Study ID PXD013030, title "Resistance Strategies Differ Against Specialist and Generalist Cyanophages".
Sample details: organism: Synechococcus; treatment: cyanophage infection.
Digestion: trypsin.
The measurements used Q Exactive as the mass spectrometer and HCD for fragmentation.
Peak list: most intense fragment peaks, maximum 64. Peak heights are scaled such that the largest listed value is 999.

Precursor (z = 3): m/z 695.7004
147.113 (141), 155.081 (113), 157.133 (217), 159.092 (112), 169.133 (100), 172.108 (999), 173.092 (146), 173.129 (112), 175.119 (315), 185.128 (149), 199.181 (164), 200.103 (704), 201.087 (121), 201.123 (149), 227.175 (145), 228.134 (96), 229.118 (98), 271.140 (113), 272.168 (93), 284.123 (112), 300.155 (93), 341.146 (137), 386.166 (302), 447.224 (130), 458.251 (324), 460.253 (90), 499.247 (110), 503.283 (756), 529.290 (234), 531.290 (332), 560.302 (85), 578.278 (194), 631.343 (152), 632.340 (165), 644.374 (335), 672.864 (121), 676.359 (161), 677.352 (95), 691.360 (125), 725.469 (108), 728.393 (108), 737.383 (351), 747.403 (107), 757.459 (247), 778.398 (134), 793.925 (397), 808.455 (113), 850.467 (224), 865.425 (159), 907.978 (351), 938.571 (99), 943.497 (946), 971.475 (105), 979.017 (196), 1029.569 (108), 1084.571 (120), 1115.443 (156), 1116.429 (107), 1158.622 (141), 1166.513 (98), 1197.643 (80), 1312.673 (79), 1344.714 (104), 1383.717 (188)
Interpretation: [Carbamidomethyl]-AAADLLESVEAALRDPSTAK (75%); none of these (25%)
Precursor neutral mass: 2084.079 Da
Marked peaks:
172.108,a2
943.497,y18++
503.283,y5
200.103,b2
793.925,y15++
907.978,y17++
737.383,y14++
386.166,b4
850.467,y16++
157.133,int(AL-CO)
979.017,y19++
199.181,int(LL-CO)
185.128,int(AL)
201.123,y2-NH3
173.092,int(TA)
227.175,int(LL)
147.113,y1
1158.622,y11
201.087,int(EA)
672.864,y13++
271.140,b3
155.081,int(TA-H2O)
499.247,b5
1029.569,y10
1344.714,y13
229.118,int(DL)
300.155,int(ADL)